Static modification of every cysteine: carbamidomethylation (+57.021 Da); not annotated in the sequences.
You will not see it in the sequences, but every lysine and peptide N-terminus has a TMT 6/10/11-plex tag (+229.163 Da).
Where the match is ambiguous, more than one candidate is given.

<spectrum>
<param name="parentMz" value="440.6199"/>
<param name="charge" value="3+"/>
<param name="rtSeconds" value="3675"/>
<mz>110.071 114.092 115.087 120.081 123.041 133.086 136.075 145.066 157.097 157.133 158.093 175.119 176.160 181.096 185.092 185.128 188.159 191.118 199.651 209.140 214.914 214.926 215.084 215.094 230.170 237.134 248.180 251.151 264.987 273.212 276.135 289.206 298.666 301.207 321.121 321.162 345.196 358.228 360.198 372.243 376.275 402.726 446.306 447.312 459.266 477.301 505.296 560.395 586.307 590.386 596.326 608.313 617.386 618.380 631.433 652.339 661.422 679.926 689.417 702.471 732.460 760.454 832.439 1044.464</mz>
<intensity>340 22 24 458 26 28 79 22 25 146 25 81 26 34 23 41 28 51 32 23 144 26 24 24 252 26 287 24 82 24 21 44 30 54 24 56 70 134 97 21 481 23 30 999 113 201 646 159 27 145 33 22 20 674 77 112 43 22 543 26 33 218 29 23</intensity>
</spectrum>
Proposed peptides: {"AGFLAAIAK": "99%"}
Chemical formula: C57[13C]8H108N12[15N]2O14; Calculated monoisotopic mass: 1318.8379 Da; Mass error: +0.0 ppm; Matched intensity: 70%; Backbone bonds with an ion: 8 of 8; Measured neutral mass: 1318.838 Da; Stretches of unproven order: none
Fragment annotation: {"447.312": "y2", "618.380": "b4", "505.296": "b3", "689.417": "b5", "376.275": "y1", "120.081": "F immonium", "230.170": "tag ion", "760.454": "b6", "477.301": "a3", "560.395": "y3", "157.133": "int. LA-CO", "590.386": "a4", "358.228": "b2", "631.433": "y4", "301.207": "b1", "661.422": "a5", "185.128": "int. LA", "732.460": "a6", "702.471": "y5", "273.212": "a1"}

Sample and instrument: Protease for the digest: trypsin.